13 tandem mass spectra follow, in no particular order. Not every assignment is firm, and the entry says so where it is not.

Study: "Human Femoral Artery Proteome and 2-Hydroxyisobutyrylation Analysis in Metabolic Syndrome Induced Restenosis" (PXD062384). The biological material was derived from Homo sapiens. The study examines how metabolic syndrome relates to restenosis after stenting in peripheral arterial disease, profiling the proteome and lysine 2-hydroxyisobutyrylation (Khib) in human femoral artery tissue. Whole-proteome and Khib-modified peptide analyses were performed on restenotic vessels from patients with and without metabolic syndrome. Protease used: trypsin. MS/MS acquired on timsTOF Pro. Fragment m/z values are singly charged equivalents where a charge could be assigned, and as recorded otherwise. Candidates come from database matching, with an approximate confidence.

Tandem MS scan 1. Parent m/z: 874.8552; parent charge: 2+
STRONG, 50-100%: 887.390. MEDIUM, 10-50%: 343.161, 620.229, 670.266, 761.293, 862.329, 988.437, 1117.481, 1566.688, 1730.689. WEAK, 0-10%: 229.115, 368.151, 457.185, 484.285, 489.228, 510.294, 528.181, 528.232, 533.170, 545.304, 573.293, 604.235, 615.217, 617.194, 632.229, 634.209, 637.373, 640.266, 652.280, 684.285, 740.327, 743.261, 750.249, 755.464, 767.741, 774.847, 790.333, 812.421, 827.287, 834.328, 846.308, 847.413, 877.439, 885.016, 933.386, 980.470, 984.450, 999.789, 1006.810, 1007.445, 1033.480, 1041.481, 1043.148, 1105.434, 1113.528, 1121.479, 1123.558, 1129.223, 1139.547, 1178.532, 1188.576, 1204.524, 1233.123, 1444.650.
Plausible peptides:
1) DINEC[Carbamidomethyl]ETPGIC[Carbamidomethyl]MN[Ammonia-loss]GR, medium
Precursor neutral mass: 1747.696 Da
Assigned peaks:
m/z 229.115: b2
m/z 343.161: b3
m/z 533.170: NEC[Carbamidomethyl]E internal
m/z 615.217: b5-NH3
m/z 620.229: y5
m/z 632.229: b5
m/z 743.261: b6-H2O
m/z 790.333: y7
m/z 834.328: a7
m/z 862.329: b7
m/z 887.390: y8
m/z 988.437: y9
m/z 1117.481: y10

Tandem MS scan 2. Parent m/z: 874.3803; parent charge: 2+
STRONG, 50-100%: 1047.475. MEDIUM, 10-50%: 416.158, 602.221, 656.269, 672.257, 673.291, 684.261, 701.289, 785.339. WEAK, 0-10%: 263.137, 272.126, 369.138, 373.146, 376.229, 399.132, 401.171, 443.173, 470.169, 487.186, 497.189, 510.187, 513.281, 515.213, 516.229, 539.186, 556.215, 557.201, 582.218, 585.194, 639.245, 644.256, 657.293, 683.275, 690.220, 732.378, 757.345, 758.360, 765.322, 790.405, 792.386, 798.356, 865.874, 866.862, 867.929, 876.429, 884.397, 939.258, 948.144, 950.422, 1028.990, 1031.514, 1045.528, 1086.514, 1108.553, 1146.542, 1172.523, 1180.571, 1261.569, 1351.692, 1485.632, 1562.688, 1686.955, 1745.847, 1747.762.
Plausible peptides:
1) GEWNDVPC[Carbamidomethyl]NYHLPF, high
Modifications: carbamidomethylation on C8
Elemental formula: C80H106N20O23S
Bond coverage: 8 of 13
Precursor neutral mass: 1746.746 Da
Termini: one end was not made by the enzyme
Order taken from the database: G1-W3, C8-Y10, P13-F14
Assigned peaks:
m/z 263.137: y2
m/z 373.146: b3
m/z 376.229: y3
m/z 416.158: WND internal
m/z 470.169: b4-NH3
m/z 487.186: b4
m/z 513.281: y4
m/z 585.194: b5-NH3
m/z 602.221: b5
m/z 672.257: PC[Carbamidomethyl]NYH internal
m/z 673.291: a6
m/z 683.275: b6-H2O
m/z 684.261: b6-NH3
m/z 701.289: b6
m/z 785.339: PC[Carbamidomethyl]NYHL internal
m/z 798.356: b7
m/z 865.874: parent-NH3^2
m/z 950.422: y7
m/z 1047.475: y8
m/z 1146.542: y9
m/z 1261.569: y10
m/z 1485.632: b12
m/z 1747.762: parent

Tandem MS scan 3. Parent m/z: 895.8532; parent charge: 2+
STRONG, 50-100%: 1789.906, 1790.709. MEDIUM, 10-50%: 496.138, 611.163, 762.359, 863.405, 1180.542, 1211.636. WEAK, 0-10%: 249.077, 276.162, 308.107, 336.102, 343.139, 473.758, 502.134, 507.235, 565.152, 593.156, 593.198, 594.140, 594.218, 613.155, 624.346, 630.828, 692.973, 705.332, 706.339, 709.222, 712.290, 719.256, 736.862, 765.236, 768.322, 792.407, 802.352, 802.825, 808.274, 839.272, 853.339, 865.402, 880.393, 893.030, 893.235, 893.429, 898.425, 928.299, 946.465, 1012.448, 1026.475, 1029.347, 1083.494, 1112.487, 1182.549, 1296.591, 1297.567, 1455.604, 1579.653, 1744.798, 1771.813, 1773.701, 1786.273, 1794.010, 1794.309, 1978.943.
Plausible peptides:
1) C[Cysteinyl]LC[Carbamidomethyl]DPGYTGPTC[Carbamidomethyl]ATR, fairly high
Modifications: cysteinylation on C1, carbamidomethylation on C3 and carbamidomethylation on C12
Elemental formula: C70H111N21O26S4
Bond coverage: 10 of 14
Precursor neutral mass: 1789.692 Da
Order taken from the database: C1-L2, P10-T11, C12-A13, T14-R15
Assigned peaks:
m/z 276.162: y2
m/z 308.107: a2
m/z 336.102: b2
m/z 496.138: b3
m/z 507.235: y4
m/z 593.156: b4-H2O
m/z 611.163: b4
m/z 705.332: y6
m/z 762.359: y7
m/z 765.236: b6
m/z 863.405: y8
m/z 928.299: b7
m/z 1026.475: y9
m/z 1029.347: b8
m/z 1083.494: y10
m/z 1180.542: y11
m/z 1455.604: y13
m/z 1790.709: parent

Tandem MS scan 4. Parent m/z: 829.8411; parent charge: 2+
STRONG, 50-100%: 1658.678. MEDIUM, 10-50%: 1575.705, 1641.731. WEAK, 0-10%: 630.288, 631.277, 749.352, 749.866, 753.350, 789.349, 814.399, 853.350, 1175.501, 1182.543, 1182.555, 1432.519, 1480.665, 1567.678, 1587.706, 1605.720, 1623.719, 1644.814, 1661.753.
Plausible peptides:
1) IIHEDGYSEEEC[Carbamidomethyl]R and a sodium ion in place of a proton (+21.982 Da), position not fixed by the fragments, low
Precursor neutral mass: 1657.668 Da
Assigned peaks:
m/z 630.288: b5
m/z 1432.519: y11
m/z 1658.678: parent

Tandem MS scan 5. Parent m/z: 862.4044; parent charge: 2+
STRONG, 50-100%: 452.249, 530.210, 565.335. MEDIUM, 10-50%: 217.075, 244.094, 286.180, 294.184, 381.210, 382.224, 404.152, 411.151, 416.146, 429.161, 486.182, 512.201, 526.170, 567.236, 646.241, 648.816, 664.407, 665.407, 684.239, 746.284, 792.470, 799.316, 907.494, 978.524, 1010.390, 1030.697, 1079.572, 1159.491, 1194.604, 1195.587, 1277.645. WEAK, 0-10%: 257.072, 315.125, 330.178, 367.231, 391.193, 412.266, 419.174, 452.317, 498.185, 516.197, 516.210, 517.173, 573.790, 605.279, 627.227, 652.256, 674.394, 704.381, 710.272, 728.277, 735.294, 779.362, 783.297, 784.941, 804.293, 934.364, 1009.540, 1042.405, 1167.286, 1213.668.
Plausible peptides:
1) ETTDT[Dehydrated]DTADQVIASFK, very low
2) ETTD[Dehydrated]TDTADQVIASFK, very low
3) ET[Dehydrated]TDTDTADQVIASFK, very low
4) ETT[Dehydrated]DTDTADQVIASFK, very low
The doubt is over which residue is modified.
Precursor neutral mass: 1722.794 Da
Assigned peaks (top candidate):
m/z 244.094: DQ internal
m/z 294.184: y2
m/z 381.210: y3
m/z 429.161: b4-H2O
m/z 452.249: y4
m/z 512.201: b5-H2O
m/z 530.210: b5
m/z 565.335: y5
m/z 627.227: b6-H2O
m/z 664.407: y6
m/z 728.277: b7-H2O
m/z 746.284: b7
m/z 792.470: y7
m/z 799.316: b8-H2O
m/z 907.494: y8
m/z 978.524: y9
m/z 1042.405: b10-H2O
m/z 1079.572: y10
m/z 1159.491: b11
m/z 1194.604: y11
m/z 1277.645: y12

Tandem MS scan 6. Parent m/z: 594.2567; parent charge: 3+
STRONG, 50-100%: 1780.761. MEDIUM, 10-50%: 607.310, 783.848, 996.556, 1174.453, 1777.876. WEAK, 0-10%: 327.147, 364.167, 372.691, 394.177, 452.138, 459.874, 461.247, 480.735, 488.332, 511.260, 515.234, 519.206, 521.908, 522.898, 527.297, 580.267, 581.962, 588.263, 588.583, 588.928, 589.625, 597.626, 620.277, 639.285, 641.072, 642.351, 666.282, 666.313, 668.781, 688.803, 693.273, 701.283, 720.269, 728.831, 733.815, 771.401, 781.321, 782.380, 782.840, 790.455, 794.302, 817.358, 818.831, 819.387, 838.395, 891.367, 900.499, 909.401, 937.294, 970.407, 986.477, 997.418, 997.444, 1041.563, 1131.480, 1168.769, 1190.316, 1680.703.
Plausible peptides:
1) TDTSHHDQDHPTFN[Deamidated]K, very low
Precursor neutral mass: 1779.748 Da
Assigned peaks:
m/z 372.691: y6^2
m/z 519.206: b9^2
m/z 588.263: parent-H2O^3
m/z 588.583: parent-NH3^3
m/z 607.310: y5
m/z 620.277: y10^2
m/z 688.803: y11^2
m/z 782.840: y13^2
m/z 794.302: b7
m/z 1174.453: b10
m/z 1780.761: parent

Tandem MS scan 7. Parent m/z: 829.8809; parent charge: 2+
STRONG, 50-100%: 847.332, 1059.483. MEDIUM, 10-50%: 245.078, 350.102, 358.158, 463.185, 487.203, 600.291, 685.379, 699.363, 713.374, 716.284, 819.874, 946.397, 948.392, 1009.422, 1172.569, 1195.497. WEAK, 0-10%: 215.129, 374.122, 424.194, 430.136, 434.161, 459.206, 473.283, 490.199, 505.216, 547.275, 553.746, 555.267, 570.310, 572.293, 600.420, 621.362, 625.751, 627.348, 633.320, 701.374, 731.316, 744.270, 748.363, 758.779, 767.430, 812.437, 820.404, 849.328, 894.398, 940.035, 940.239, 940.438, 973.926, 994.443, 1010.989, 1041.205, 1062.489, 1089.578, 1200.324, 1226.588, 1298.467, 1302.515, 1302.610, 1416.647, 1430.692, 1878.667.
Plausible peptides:
1) LEDEILVMDDQN[Ammonia-loss]NK, very low
2) LEDEILVMDDQNN[Ammonia-loss]K, very low
3) LEDEILVMDDQ[Ammonia-loss]NNK, very low
The doubt is over which residue is modified.
Precursor neutral mass: 1657.747 Da
Assigned peaks (top candidate):
m/z 245.078: ED internal
m/z 358.158: b3
m/z 374.122: EDE internal
m/z 487.203: b4
m/z 572.293: a5
m/z 600.291: b5
m/z 685.379: a6
m/z 713.374: b6
m/z 716.284: y6
m/z 812.437: b7
m/z 847.332: y7
m/z 946.397: y8
m/z 1059.483: y9
m/z 1172.569: y10
m/z 1416.647: y12

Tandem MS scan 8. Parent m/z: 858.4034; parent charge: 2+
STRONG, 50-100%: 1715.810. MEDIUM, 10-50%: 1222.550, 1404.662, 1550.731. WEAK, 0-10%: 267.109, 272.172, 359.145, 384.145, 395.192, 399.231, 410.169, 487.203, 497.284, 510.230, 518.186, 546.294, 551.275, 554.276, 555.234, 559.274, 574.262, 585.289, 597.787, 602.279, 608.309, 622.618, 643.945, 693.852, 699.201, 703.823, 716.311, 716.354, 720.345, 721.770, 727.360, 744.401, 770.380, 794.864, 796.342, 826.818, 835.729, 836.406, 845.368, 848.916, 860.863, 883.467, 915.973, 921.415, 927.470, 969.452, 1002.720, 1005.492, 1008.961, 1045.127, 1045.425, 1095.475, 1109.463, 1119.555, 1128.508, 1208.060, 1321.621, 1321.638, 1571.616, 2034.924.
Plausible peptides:
1) DHEKDAFEHIVTQF, medium
Precursor neutral mass: 1714.792 Da
Assigned peaks:
m/z 395.192: y3
m/z 510.230: b4
m/z 555.234: b9^2
m/z 744.401: y6
m/z 1109.463: b9
m/z 1222.550: b10
m/z 1321.621: b11
m/z 1404.662: b12-H2O
m/z 1550.731: b13
m/z 1715.810: parent

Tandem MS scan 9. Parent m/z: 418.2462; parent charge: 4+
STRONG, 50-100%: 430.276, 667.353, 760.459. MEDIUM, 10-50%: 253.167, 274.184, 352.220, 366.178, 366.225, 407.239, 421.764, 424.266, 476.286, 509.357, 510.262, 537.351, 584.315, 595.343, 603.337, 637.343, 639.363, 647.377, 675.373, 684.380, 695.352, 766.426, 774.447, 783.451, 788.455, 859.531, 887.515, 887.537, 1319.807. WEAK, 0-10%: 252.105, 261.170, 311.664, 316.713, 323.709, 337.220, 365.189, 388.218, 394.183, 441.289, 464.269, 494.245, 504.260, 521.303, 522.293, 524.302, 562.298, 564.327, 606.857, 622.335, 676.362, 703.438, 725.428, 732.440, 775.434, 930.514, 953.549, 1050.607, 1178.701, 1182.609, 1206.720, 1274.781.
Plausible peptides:
1) VGGHLRPGIVQS[Dehydrated]GGVVR, fairly high
Modifications: dehydration on S12
Elemental formula: C73H124N26O19
Bond coverage: 10 of 16
Precursor neutral mass: 1668.956 Da
Order taken from the database: G2-H4, Q11-G13, G14-V15, V16-R17
Assigned peaks:
m/z 274.184: y2
m/z 424.266: LRPG internal
m/z 430.276: y4
m/z 464.269: b5
m/z 524.302: y16^3
m/z 595.343: y12-NH3^2
m/z 603.337: b6-NH3
m/z 667.353: y7-NH3
m/z 684.380: y7
m/z 766.426: y8-NH3
m/z 774.447: b8
m/z 783.451: y8
m/z 859.531: a9
m/z 887.515: b9
m/z 953.549: y10
m/z 1050.607: y11
m/z 1206.720: y12
m/z 1319.807: y13

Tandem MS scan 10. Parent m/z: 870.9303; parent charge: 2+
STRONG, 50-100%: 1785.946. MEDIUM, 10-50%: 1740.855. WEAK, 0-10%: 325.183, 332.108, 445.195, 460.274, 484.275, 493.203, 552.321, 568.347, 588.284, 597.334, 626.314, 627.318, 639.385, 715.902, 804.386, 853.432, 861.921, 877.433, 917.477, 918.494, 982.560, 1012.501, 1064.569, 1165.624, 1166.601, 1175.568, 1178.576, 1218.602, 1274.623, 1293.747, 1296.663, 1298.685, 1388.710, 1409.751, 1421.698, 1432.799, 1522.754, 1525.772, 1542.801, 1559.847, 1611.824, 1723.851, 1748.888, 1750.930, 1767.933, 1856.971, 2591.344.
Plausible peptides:
1) ESDIMTTN[Ammonia-loss]GVIHVVDK, very low
Precursor neutral mass: 1739.846 Da
Assigned peaks:
m/z 332.108: b3
m/z 445.195: b4
m/z 460.274: y4
m/z 597.334: y5
m/z 861.921: parent-H2O^2
m/z 1064.569: y10
m/z 1165.624: y11
m/z 1296.663: y12
m/z 1409.751: y13
m/z 1611.824: y15
m/z 1740.855: parent

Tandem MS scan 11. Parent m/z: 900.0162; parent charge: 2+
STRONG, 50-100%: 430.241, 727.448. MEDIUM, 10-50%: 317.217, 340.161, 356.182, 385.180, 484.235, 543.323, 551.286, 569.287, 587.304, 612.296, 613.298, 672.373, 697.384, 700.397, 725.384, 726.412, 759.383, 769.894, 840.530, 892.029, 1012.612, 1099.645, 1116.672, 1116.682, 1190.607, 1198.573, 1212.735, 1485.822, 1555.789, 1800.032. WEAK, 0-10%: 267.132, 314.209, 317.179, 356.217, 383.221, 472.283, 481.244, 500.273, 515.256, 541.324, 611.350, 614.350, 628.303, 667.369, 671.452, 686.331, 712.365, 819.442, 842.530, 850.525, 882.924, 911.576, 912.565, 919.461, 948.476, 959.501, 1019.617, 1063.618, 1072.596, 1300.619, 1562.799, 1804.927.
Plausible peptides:
1) LSLSN[Deamidated]AISTALPLTQLR, fairly high
Modifications: deamidation on N5
Elemental formula: C79H139N21O26
Bond coverage: 7 of 16
Precursor neutral mass: 1798.018 Da
Order taken from the database: L1-L3, S4-A6, P12-R17
Assigned peaks:
m/z 314.209: b3
m/z 383.221: b4-H2O
m/z 500.273: y4-NH3
m/z 541.324: y10-H2O^2
m/z 569.287: b6-H2O
m/z 587.304: b6
m/z 700.397: b7
m/z 727.448: y6
m/z 840.530: y7
m/z 911.576: y8
m/z 959.501: b10
m/z 1012.612: y9
m/z 1072.596: b11
m/z 1099.645: y10
m/z 1212.735: y11
m/z 1485.822: y14

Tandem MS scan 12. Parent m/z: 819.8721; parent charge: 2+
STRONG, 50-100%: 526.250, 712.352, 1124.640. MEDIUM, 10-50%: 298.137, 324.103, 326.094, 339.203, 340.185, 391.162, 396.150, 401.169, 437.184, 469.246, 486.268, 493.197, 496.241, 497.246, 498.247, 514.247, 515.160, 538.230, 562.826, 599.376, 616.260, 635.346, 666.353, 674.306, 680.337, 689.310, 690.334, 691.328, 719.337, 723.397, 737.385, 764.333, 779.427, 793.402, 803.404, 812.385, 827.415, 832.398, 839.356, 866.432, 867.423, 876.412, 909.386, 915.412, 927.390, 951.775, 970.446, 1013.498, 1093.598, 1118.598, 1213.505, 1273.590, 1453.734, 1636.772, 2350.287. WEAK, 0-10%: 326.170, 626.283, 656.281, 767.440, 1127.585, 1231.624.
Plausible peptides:
1) YC[Carbamidomethyl]LTPEYPELGEPA, medium
Precursor neutral mass: 1637.730 Da
Assigned peaks:
m/z 298.137: y3-H2O
m/z 324.103: b2
m/z 340.185: PEL internal
m/z 437.184: b3
m/z 526.250: PELGE internal
m/z 538.230: b4
m/z 616.260: PEYPE internal
m/z 712.352: y7
m/z 764.333: b6
m/z 909.386: b7-H2O
m/z 927.390: b7

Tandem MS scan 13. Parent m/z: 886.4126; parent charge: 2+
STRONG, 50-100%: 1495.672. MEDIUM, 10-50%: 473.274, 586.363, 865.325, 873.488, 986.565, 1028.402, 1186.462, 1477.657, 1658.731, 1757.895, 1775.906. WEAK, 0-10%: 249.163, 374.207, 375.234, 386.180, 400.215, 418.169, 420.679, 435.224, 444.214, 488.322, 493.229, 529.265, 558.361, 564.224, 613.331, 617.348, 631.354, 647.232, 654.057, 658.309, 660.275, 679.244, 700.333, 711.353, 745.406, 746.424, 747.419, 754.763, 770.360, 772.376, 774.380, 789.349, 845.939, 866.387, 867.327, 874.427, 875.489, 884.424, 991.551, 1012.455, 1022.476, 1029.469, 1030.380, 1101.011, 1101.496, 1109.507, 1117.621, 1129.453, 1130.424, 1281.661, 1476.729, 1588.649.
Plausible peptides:
1) IYPVLGTYWDNC[Carbamidomethyl]N[Deamidated]R, low
2) IYPVLGTYWDN[Deamidated]C[Carbamidomethyl]NR, low
The doubt is over which residue is modified.
Precursor neutral mass: 1770.811 Da
Assigned peaks (top candidate):
m/z 249.163: a2
m/z 374.207: b3
m/z 435.224: LGTY internal
m/z 473.274: b4
m/z 564.224: y4
m/z 586.363: b5
m/z 679.244: y5
m/z 865.325: y6
m/z 1028.402: y7
m/z 1129.453: y8
m/z 1186.462: y9
m/z 1477.657: y12-H2O
m/z 1495.672: y12
m/z 1658.731: y13